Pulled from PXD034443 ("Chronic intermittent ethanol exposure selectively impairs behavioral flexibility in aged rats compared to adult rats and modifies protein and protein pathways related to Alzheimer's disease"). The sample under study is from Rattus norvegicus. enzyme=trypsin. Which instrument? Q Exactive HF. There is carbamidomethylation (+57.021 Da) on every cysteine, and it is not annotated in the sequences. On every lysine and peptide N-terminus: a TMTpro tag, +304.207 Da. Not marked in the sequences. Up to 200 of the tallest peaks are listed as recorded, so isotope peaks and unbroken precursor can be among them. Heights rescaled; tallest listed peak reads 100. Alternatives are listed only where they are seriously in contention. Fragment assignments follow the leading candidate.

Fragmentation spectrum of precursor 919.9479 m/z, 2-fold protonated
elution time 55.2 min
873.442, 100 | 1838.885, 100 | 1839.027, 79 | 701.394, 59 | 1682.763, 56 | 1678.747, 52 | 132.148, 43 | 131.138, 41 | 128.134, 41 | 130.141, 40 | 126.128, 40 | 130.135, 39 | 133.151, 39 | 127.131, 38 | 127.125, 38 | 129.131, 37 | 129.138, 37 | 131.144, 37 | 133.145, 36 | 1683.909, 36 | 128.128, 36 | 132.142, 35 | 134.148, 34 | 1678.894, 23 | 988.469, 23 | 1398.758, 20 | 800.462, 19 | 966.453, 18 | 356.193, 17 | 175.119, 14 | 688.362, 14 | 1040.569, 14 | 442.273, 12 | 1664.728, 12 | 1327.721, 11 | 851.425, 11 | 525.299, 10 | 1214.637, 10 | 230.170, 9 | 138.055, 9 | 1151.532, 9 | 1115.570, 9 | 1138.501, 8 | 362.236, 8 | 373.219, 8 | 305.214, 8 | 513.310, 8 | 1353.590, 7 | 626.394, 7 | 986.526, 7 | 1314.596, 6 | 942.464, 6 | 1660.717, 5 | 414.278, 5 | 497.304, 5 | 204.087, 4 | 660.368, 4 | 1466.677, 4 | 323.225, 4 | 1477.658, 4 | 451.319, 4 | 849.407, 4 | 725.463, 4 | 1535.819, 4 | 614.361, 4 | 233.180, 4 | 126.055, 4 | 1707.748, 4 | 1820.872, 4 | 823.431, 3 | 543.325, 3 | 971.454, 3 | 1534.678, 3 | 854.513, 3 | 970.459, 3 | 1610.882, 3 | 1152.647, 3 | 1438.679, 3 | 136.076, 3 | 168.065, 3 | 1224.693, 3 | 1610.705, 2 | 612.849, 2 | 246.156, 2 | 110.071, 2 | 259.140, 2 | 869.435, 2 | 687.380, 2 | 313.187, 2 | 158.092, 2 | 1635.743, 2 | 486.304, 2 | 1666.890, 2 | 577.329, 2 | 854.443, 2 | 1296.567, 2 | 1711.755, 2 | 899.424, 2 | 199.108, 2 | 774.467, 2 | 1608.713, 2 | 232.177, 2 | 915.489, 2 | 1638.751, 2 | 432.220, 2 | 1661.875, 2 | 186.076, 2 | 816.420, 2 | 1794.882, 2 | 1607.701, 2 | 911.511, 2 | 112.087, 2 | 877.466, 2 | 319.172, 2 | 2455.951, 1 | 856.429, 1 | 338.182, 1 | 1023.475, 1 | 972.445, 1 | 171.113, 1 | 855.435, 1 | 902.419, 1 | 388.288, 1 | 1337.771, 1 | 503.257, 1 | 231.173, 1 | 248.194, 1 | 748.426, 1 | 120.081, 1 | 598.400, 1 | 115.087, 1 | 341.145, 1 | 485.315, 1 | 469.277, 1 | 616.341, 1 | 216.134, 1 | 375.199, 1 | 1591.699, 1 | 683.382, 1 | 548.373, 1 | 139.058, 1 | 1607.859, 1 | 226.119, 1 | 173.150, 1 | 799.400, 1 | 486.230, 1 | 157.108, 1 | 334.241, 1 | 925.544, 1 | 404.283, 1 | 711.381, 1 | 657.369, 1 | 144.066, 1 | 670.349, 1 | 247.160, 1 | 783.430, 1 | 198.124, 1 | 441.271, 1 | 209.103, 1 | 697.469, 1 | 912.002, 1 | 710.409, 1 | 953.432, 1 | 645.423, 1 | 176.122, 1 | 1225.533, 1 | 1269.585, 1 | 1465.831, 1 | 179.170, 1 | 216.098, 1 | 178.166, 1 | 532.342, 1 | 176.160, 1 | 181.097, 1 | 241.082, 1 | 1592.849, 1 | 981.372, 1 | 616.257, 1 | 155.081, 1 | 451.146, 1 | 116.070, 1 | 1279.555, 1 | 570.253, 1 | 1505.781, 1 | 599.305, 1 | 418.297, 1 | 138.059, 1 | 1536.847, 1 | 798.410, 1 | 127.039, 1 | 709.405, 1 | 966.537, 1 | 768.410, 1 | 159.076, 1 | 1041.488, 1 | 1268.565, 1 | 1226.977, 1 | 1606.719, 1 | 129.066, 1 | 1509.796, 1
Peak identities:
y1	175.119
y3	373.219
y4	486.304
y5	543.325
y6	614.361
y7	701.394
y8	816.420
y9	873.442
y10	988.469
y11	1151.532
y12	1314.596
y13	1477.658
b1	362.236
b2	525.299
b3	688.362
b4	851.425
b5	966.453
b6	1023.475
b7	1138.501
b8	1225.533
b9	1296.567
b10	1353.590
b11	1466.677
y1-H2O	157.108
y1-NH3	158.092
y2-NH3	259.140
y3-NH3	356.193
y4-NH3	469.277
y7-H2O	683.382
y8-H2O	798.410
y8-NH3	799.400
y9-H2O	855.435
y10-H2O	970.459
b3-H2O	670.349
a1	334.241
a2	497.304
a3	660.368
a4	823.431
a11	1438.679
precursor	1838.885
SAG internal	216.098
YN[Deamidated]GD internal	451.146
Imm-R-NH3	112.087
Imm-Y	136.076
cleaved tag	305.214
reporter ion	126.128
reporter ion	127.125
reporter ion	127.131
reporter ion	128.128
reporter ion	128.134
reporter ion	129.131
reporter ion	129.138
reporter ion	130.135
reporter ion	130.141
reporter ion	131.138
reporter ion	131.144
reporter ion	132.142
reporter ion	132.148
reporter ion	133.145
reporter ion	133.151
reporter ion	134.148
y1 13C	176.122
y10-H2O 13C	971.454
Shortlist:
#1 GYYYN[Deamidated]GDSAGLPTR - 99%
Modified residues: deamidation on N5 | Theoretical neutral mass: 1837.8807 Da | Share of listed intensity explained: 65% | Cleavages seen: 12 of 13 | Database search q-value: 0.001 | Protein: Ubiquitin-like modifier-activating enzyme ATG7 (Atg7, Q641Y5) | Protein positions: 45-58 | Protein's organism: Rattus norvegicus | Neutral mass: 1837.881 Da | Residues the ladder does not order: P12-T13